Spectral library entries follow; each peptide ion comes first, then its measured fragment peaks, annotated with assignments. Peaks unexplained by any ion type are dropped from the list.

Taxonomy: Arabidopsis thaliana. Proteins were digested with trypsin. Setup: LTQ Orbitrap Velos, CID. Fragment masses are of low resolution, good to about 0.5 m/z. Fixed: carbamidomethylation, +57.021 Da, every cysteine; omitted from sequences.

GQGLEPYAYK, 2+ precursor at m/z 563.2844
186.1 10 b2
243.1 7 b3
310.2 10 y2
328.2 10 a4
381.2 7 y3
485.3 12 b5
641.4 100 y5
642.4 18 y5 isotope
752.4 7 y6-H2O
770.4 56 y6
771.5 16 y6 isotope
816.4 10 b8
883.5 18 y7
940.5 70 y8
941.6 26 y8 isotope
Estimated probability: 99%